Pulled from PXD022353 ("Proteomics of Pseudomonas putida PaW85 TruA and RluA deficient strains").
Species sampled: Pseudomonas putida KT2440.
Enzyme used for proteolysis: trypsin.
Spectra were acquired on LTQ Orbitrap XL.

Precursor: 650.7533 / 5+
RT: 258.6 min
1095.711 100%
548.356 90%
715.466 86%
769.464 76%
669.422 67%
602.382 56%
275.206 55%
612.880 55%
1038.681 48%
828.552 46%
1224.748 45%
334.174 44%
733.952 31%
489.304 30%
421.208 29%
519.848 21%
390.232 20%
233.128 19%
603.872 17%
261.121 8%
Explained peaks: 275.206: y2, 390.232: y3, 489.304: y4, 602.382: y5, 715.466: y6, 828.552: y7, 1038.681: y9, 519.848: y9++, 1095.711: y10, 548.356: y10++, 1224.748: y11, 612.880: y11++, 669.422: y12++, 733.952: y13++, 769.464: y14++, 334.174: b3, 421.208: b4, 603.872: y11-H2O++, 233.128: PY-CO internal, 261.121: PY internal
Matches:
- GYLSPYFVNKPDTMVAELEGPLLLLVDKK	confident
Elemental formula: C152H241N33O43S
Calculated mass: 3248.7407 Da
Bond coverage: 14 of 28
From protein: Chaperonin GroEL (groEL, Q88N55)
Species: Pseudomonas putida
Neutral mass: 3248.730 Da
Residues whose order the peaks leave open: G1-L3, P5-V15, P21-L22